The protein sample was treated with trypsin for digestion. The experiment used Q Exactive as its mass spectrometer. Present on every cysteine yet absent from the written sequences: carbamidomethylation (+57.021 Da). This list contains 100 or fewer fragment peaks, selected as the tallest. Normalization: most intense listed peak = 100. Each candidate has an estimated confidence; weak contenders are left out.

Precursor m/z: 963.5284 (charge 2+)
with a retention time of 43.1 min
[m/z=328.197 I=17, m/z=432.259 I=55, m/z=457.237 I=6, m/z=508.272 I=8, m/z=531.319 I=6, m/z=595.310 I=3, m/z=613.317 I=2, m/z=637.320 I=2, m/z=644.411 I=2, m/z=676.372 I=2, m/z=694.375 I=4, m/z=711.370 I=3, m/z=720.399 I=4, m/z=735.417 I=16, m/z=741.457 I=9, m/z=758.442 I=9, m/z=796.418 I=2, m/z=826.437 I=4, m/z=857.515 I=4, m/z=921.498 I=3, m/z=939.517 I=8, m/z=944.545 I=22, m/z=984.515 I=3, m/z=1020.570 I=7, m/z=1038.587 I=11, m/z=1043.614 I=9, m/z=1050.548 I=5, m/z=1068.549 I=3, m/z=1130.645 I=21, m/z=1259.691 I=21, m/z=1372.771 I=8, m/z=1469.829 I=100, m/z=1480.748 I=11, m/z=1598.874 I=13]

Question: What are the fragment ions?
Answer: 457.237 -> b4, 531.319 -> y5, 735.417 -> y14++, 758.442 -> y7, 796.418 -> b7, 857.515 -> y8, 944.545 -> y9, 1043.614 -> y10, 1130.645 -> y11, 1259.691 -> y12, 1372.771 -> y13, 1469.829 -> y14, 1598.874 -> y15

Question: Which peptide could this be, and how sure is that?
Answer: DVIEPLESVSVNLVPTSK - 99%